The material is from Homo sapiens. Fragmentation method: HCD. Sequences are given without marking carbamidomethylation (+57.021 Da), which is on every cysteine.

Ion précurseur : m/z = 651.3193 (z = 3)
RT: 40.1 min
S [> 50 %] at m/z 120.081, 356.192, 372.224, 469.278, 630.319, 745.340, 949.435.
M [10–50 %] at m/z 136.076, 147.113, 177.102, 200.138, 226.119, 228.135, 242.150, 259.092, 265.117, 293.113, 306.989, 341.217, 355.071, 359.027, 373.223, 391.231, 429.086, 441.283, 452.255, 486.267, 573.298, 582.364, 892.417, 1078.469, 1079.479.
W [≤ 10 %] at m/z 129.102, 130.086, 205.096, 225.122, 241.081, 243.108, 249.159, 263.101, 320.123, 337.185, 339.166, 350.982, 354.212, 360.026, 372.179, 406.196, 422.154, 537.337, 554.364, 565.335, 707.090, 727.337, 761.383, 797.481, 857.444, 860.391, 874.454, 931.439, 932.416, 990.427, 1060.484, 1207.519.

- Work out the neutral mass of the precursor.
  The calculation (m/z − 1.00728) × 3 returns 1950.936 Da.

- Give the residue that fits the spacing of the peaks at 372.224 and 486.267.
  A difference of 114.043 is observed; it matches asparagine (N), residue mass 114.043.

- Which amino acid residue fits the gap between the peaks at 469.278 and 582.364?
  The gap comes to 113.086. The residue that fits is leucine or isoleucine (L/I), residue mass 113.084.

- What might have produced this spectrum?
  IQNIIYEEGFDGSNPQK (secure, 99%)

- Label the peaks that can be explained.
  * 147.113 = y1
* 372.224 = y3
* 486.267 = y4
* 573.298 = y5
* 630.319 = y6
* 745.340 = y7
* 892.417 = y8
* 949.435 = y9
* 1078.469 = y10
* 1207.519 = y11
* 242.150 = b2
* 356.192 = b3
* 469.278 = b4
* 582.364 = b5
* 129.102 = y1-H2O
* 130.086 = y1-NH3
* 354.212 = y3-H2O
* 727.337 = y7-H2O
* 932.416 = y9-NH3
* 225.122 = b2-NH3
* 339.166 = b3-NH3
* 565.335 = b5-NH3
* 857.444 = b7-NH3
* 441.283 = a4
* 554.364 = a5
* 177.102 = GF-CO internal
* 200.138 = NI-CO internal
* 205.096 = GF internal
* 226.119 = PQ internal
* 228.135 = NI internal
* 241.081 = EE-H2O internal
* 243.108 = QN internal
* 259.092 = EE internal
* 263.101 = FD internal
* 265.117 = YE-CO internal
* 293.113 = YE internal
* 320.123 = GFD internal
* 341.217 = NII internal
* 406.196 = IYE internal
* 422.154 = YEE internal
* 120.081 = imm F
* 136.076 = imm Y
* 1079.479 = y10 isotope

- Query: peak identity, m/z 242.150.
  You are looking at b2 at m/z 242.150, which corresponds to the first 2 residues (IQ), charge 1+.